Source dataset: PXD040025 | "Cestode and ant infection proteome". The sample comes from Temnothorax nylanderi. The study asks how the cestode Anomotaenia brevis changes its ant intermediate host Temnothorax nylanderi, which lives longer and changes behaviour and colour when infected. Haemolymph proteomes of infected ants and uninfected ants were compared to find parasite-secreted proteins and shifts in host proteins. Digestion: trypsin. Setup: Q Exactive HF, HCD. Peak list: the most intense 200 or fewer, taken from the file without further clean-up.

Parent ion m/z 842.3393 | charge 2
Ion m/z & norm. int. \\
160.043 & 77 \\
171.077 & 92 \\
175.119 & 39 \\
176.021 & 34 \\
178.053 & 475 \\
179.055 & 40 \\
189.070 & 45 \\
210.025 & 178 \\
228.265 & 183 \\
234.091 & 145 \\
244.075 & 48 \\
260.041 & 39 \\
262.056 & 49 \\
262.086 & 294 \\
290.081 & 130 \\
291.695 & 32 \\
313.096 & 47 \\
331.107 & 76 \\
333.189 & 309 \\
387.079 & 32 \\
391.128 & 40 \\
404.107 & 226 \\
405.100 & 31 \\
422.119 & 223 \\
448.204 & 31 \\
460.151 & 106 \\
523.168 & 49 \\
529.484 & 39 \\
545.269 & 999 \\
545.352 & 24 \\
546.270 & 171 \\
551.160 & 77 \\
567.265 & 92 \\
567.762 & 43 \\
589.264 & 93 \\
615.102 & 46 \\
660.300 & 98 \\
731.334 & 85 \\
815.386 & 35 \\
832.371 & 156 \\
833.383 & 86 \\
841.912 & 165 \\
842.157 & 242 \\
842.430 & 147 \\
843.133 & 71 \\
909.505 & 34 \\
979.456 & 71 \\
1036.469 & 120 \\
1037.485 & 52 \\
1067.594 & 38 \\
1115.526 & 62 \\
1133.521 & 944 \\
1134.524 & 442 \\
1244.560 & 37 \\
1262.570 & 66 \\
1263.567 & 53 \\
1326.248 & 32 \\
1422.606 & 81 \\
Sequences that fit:
#1 C[Carbamidomethyl]TC[Carbamidomethyl]EPGFTADPDTGR, 99%
Error: -1.4 ppm; Explained intensity: 67%; Measured neutral mass: 1682.664 Da
Peak identities: 175.119: y1+ +R, 333.189: y3+ +TG, 545.269: y5+ +PD, 660.300: y6+ +D, 731.334: y7+ +A, 832.371: y8+ +T, 979.456: y9+ +F, 1036.469: y10+ +G, 1133.521: y11+ +P, 567.265: y11++, 1262.570: y12+ +E, 1422.606: y13+ +C[Carbamidomethyl], 262.086: b2+ +C[Carbamidomethyl]T, 422.119: b3+ +C[Carbamidomethyl], 551.160: b4+ +E, 1115.526: y11-H2O+, 1244.560: y12-H2O+, 244.075: b2-H2O+, 404.107: b3-H2O+, 234.091: a2+, 523.168: a4+, 290.081: internal C[Carbamidomethyl]E, 391.128: internal TC[Carbamidomethyl]E, 589.264: internal PGFTAD, 546.270: y5+ isotope, 567.762: y11++ isotope, 1134.524: y11+ isotope, 1263.567: y12+ isotope